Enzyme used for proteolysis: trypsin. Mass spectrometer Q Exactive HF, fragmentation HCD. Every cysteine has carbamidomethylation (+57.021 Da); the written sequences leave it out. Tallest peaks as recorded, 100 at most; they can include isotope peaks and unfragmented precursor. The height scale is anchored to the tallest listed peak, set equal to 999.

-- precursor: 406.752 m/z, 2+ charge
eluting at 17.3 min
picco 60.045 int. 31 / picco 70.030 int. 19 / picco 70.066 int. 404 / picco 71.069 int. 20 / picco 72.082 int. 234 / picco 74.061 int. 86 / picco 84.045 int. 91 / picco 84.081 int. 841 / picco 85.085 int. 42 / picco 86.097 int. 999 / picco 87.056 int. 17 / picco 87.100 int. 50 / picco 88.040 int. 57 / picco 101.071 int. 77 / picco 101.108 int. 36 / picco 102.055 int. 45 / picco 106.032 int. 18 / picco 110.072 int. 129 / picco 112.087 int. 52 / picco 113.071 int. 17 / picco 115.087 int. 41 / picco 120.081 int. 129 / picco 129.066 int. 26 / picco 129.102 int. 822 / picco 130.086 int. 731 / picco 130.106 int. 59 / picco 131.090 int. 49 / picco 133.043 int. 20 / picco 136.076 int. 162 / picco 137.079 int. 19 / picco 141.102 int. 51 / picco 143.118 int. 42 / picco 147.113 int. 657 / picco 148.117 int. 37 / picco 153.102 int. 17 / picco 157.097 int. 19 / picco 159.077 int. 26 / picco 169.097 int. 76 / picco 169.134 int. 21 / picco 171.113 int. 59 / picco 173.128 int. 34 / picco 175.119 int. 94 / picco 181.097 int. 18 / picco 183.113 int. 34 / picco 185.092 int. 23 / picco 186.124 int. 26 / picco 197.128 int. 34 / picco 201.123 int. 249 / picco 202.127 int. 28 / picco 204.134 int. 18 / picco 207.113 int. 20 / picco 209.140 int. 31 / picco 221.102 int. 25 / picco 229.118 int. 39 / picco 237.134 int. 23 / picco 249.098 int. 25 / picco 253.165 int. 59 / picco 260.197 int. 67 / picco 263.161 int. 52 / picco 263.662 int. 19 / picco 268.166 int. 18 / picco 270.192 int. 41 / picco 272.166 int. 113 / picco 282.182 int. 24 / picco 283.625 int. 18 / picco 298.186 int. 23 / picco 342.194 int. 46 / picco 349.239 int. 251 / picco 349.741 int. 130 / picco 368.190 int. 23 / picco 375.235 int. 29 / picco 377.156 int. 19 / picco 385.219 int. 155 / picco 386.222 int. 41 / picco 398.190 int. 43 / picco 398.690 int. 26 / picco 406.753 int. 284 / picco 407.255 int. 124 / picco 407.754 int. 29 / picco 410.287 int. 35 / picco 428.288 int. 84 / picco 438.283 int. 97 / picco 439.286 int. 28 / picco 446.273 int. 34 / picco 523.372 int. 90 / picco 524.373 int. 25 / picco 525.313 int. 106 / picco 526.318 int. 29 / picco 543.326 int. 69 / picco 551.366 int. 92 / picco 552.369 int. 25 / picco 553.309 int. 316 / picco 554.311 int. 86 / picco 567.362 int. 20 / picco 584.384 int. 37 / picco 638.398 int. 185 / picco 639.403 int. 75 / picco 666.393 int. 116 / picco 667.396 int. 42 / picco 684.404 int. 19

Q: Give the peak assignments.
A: 70.07 (immonium P), 71.07 (immonium P M+1), 84.08 (immonium K-NH3), 85.09 (immonium K-NH3 M+1), 86.10 (immonium L/I), 87.10 (immonium L/I M+1), 88.04 (a1), 101.11 (immonium K), 112.09 (immonium R-NH3), 129.10 (y1-H2O), 130.09 (y1-NH3), 130.11 (y1-H2O M+1), 131.09 (y1-NH3 M+1), 141.10 (int(PA-CO)), 147.11 (y1), 148.12 (y1 M+1), 169.10 (int(PA)), 201.12 (a2), 202.13 (a2 M+1), 229.12 (b2), 260.20 (y2), 270.19 (int(LR)), 282.18 (int(PAL)), 349.24 (y6²⁺), 349.74 (y6²⁺ M+1), 368.19 (b3-NH3), 385.22 (b3), 386.22 (b3 M+1), 406.75 (prec²⁺), 407.26 (prec²⁺ M+1), 407.75 (prec²⁺ M+2), 428.29 (y4), 438.28 (int(LRPA)), 439.29 (int(LRPA) M+1), 525.31 (a5), 526.32 (a5 M+1), 553.31 (b5), 554.31 (b5 M+1), 567.36 (y5-NH3), 584.38 (y5), 638.40 (a6), 639.40 (a6 M+1), 666.39 (b6), 667.40 (b6 M+1)

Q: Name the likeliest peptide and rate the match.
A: DLRPALK
Confidence: 0.95

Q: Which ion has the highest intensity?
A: m/z 86.097 is due to immonium L/I, that is, the immonium ion of leucine or isoleucine.

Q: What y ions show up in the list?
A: y1, y2, y4, y5 and y6.